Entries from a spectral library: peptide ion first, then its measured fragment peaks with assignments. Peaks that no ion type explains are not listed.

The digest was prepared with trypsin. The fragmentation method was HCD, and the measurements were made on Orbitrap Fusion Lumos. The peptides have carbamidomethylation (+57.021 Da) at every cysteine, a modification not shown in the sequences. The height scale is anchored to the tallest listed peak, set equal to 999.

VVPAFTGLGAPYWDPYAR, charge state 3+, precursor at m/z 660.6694
mz:159.091 ab:94 = imm. W
mz:169.096 ab:52 = int. PA
mz:171.148 ab:153 = a(2)
mz:175.118 ab:46 = y(1)
mz:199.143 ab:62 = b(2)
mz:233.127 ab:224 = int. PY-CO
mz:253.639 ab:35 = y(4)++
mz:261.122 ab:128 = int. PY
mz:316.164 ab:68 = int. PAF
mz:409.218 ab:31 = y(3)
mz:417.212 ab:45 = int. PAFT
mz:447.200 ab:26 = int. PYW
mz:474.233 ab:84 = int. PAFTG
mz:489.244 ab:44 = y(4)-NH3
mz:506.270 ab:999 = y(4)
mz:534.249 ab:181 = y(8)++
mz:562.228 ab:95 = int. PYWD
mz:587.317 ab:66 = int. PAFTGL
mz:621.297 ab:197 = y(5)
mz:672.368 ab:20 = b(7)
mz:807.375 ab:403 = y(6)
mz:842.474 ab:23 = b(9)
mz:970.437 ab:228 = y(7)
mz:1067.489 ab:480 = y(8)
mz:1138.525 ab:38 = y(9)
mz:1195.546 ab:107 = y(10)
mz:1365.653 ab:45 = y(12)
mz:1466.697 ab:26 = y(13)
P(correct): 99%